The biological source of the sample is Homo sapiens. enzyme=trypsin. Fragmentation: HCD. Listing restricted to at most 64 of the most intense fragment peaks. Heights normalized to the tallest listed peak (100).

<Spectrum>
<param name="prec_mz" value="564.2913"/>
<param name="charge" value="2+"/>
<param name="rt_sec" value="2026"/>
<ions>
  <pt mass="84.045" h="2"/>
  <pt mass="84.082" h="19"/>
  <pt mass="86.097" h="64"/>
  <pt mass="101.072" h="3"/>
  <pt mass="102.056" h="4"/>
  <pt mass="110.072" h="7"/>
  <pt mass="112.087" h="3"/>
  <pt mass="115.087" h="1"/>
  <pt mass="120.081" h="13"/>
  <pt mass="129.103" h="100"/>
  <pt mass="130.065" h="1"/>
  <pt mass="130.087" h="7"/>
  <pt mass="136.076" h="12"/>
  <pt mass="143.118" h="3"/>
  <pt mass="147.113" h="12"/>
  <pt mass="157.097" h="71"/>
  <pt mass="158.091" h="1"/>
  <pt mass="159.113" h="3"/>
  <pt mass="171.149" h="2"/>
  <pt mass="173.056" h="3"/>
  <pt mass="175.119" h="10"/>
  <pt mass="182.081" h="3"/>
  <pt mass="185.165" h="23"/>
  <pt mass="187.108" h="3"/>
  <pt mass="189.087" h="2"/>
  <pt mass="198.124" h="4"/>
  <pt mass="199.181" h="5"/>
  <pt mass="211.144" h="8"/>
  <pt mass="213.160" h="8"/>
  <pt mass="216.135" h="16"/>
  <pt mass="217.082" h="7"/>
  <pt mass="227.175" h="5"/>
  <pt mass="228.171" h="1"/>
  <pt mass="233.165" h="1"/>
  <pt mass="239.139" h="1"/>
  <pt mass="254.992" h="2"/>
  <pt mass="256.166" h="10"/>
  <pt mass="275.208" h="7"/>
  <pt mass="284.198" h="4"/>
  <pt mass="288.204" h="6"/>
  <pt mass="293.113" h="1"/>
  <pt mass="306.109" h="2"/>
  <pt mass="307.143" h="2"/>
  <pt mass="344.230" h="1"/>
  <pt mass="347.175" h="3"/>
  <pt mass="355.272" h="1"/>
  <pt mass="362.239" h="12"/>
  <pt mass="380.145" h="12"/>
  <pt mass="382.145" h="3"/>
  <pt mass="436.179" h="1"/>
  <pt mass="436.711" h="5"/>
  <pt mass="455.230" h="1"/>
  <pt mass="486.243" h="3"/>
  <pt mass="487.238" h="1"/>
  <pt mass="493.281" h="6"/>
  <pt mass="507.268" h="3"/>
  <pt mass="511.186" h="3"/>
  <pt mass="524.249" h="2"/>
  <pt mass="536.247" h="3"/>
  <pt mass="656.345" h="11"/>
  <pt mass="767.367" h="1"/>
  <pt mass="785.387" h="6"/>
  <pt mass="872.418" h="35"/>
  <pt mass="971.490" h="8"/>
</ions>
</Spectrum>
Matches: {"(carb)-LVSEYMSKK": "99%"}
Elemental formula: C49H82N12O16S
Error: -1.1 ppm
Bonds covered: 8 of 8
From protein: Alcohol dehydrogenase class-3 (ADH5, P11766)
Location: 331-339
Precursor neutral mass: 1126.568 Da
Stretches of unproven order: none
Matched peaks:
84.045: E-H2O immonium
84.082: K-NH3 immonium
86.097: L/I immonium
102.056: E immonium
129.103: a1
130.087: y1-NH3
136.076: Y immonium
147.113: y1
157.097: b1
159.113: int(VS-CO)
187.108: int(VS)
189.087: int(SE-CO)
198.124: int(SK-H2O)
216.135: int(SK)
217.082: int(SE)
228.171: a2
256.166: b2
275.208: y2
293.113: int(EY)
344.230: y3-H2O
347.175: int(MSK)
362.239: y3
380.145: int(SEY)
382.145: int(YMS)
436.711: y7++
486.243: y8++
493.281: y4
511.186: int(SEYM)
656.345: y5
785.387: y6
872.418: y7
971.490: y8